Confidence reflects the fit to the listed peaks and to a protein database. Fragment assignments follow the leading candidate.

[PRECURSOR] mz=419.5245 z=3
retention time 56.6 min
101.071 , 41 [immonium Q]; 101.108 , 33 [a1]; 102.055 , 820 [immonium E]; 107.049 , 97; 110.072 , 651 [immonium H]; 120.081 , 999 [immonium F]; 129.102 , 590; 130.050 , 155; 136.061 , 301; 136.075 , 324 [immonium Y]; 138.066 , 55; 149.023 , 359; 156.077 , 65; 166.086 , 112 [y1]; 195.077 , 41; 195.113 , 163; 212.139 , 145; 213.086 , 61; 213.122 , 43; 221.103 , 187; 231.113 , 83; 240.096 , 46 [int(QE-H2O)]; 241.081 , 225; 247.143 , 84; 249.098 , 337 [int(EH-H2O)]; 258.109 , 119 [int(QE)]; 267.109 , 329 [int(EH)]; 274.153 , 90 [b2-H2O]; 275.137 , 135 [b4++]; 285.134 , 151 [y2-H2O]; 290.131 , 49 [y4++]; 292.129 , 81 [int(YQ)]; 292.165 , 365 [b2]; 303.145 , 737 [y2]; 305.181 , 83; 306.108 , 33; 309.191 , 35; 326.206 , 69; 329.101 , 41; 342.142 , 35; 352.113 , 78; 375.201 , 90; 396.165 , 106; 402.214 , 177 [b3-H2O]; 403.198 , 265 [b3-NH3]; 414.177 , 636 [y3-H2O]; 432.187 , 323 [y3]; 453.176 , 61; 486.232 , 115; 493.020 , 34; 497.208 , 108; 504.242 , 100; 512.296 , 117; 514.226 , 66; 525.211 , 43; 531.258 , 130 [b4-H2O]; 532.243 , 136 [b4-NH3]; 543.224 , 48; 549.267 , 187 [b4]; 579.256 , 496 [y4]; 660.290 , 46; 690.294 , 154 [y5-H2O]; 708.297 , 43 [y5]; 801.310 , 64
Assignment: KYQEEFEHF
Estimated probability: 99%
Also possible: nothing close
PTMs: none; Formula: C59H77N13O18; Calculated monoisotopic mass: 1255.5510 Da; Precursor mass error: +0.6 ppm; Organism: Homo sapiens

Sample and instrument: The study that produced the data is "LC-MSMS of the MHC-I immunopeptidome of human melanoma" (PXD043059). The sample analysed here came from Homo sapiens. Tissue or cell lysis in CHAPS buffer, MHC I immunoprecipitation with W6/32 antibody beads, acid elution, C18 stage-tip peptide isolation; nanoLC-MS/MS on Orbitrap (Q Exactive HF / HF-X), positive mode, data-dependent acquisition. The sample: extract: MHC class I immunoprecipitated peptides. The peptides went into the measurement without being digested by a protease.